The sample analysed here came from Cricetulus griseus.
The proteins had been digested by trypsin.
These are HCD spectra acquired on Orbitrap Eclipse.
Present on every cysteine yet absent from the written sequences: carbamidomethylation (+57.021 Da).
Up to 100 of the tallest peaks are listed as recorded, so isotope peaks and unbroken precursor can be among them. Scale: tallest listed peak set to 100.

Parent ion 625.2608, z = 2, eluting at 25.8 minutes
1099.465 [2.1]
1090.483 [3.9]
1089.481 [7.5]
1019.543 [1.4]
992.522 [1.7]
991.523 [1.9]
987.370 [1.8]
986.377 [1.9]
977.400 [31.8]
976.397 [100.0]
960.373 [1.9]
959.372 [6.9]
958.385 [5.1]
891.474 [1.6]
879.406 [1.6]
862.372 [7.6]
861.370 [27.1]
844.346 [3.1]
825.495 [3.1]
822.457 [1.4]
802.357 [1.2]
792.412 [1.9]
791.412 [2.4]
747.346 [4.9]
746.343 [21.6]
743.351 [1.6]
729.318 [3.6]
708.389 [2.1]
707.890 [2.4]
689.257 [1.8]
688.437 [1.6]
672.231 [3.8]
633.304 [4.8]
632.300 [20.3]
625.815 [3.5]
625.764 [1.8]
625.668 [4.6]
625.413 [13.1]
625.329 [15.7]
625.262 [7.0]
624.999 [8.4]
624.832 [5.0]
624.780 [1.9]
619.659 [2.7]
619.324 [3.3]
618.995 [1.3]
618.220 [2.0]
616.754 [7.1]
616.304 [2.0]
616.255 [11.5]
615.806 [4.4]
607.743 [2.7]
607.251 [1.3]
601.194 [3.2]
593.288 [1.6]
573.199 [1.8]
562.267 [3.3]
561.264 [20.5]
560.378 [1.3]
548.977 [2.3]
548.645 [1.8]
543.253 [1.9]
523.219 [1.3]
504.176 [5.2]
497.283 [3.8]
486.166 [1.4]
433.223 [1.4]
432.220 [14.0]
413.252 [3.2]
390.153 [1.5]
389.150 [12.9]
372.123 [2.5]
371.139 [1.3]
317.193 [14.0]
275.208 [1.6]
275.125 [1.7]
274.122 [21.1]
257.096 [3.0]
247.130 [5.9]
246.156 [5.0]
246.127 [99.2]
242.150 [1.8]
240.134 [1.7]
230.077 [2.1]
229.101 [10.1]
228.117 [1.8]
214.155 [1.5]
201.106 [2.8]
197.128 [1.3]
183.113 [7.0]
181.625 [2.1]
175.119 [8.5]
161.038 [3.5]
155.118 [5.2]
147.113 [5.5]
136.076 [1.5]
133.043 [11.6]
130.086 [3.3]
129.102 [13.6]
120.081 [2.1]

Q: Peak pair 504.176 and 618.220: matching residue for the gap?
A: That is a gap of 114.044, so it matches asparagine (N) (residue mass 114.043).

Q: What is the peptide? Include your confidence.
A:
1) CLDDNAEDAAR (prob. 0.99)

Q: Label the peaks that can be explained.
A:
133.04 a(1)
175.12 y(1)
246.13 a(2)
246.16 y(2)
247.13 a(2) iso1
274.12 b(2)
275.13 b(2) iso1
317.19 y(3)
371.14 b(3)-H2O
389.15 b(3)
390.15 b(3) iso1
432.22 y(4)
433.22 y(4) iso1
486.17 b(4)-H2O
504.18 b(4)
543.25 y(5)-H2O
561.26 y(5)
562.27 y(5) iso1
601.19 b(5)-NH3
616.26 prec-H2O²⁺
616.75 prec-H2O²⁺ iso1
618.22 b(5)
625.26 prec²⁺
632.30 y(6)
633.30 y(6) iso1
672.23 b(6)-NH3
689.26 b(6)
729.32 y(7)-NH3
746.34 y(7)
747.35 y(7) iso1
844.35 y(8)-NH3
861.37 y(8)
862.37 y(8) iso1
958.39 y(9)-H2O
959.37 y(9)-NH3
960.37 y(9)-NH3 iso1
976.40 y(9)
977.40 y(9) iso1
1089.48 y(10)
1090.48 y(10) iso1
Probable co-eluting peptide: NDTKEDVFVHQTAIKK/3 at m/z 625.00, with y(1) 147.11, b(2) 230.08, y(2) 275.21, y(5) 560.38, y(6) 688.44, b(7) 802.36, y(7) 825.50